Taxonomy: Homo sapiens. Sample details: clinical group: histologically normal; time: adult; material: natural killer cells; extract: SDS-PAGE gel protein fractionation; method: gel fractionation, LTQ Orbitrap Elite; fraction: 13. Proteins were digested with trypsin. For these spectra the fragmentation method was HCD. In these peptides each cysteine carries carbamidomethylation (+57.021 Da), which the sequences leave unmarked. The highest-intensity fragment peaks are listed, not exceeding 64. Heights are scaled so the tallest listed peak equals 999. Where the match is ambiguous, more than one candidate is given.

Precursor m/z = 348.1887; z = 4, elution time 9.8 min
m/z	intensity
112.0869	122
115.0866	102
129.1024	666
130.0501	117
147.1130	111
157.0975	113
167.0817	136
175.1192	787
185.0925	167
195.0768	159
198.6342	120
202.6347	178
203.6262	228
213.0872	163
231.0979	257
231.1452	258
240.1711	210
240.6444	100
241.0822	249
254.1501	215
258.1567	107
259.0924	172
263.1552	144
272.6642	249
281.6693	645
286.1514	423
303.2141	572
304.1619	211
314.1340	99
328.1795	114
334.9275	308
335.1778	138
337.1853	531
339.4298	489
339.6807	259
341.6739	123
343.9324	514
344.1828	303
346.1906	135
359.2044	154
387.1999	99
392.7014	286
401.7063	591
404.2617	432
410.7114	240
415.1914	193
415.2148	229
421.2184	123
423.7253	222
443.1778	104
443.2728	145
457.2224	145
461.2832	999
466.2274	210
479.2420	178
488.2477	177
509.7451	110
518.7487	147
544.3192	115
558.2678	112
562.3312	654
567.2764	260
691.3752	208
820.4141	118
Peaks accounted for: 175.1192 y1+ +R; 303.2141 y2+ +K; 404.2617 y3+ +T; 202.6347 y3++; 461.2832 y4+ +G; 231.1452 y4++; 562.3312 y5+ +T; 281.6693 y5++; 691.3752 y6+ +E; 346.1906 y6++; 820.4141 y7+ +E; 410.7114 y7++; 518.7487 y9++ +SE; 567.2764 y10++ +P; 421.2184 y11+++ +K; 129.1024 b2++ +KK; 443.2728 y4-H2O+; 544.3192 y5-H2O+; 272.6642 y5-H2O++; 337.1853 y6-H2O++; 401.7063 y7-H2O++; 466.2274 y8-H2O++; 509.7451 y9-H2O++; 558.2678 y10-H2O++; 240.1711 b2-NH3+; 341.6739 b6-NH3++; 343.9324 precursor-NH3++++; 157.0975 int(PS-CO); 167.0817 int(PS-H2O); 185.0925 int(PS); 213.0872 int(ET-H2O); 231.0979 int(ET); 241.0822 int(EE-H2O); 259.0924 int(EE); 314.1340 int(PSE); 443.1778 int(PSEE); 112.0869 immonium R-NH3; 344.1828 precursor-NH3++++ iso1
Assignment: KKPSEEETGTKR (0.99)
Formula: C57H100N18O22 | Precursor error: -0.2 ppm | Share of listed intensity explained: 69% | Protein: Pyrin and HIN domain-containing protein 1 (PYHIN1, Q6K0P9) | Position in protein: 140-151 | Taxon: Homo sapiens | Measured neutral mass: 1388.726 Da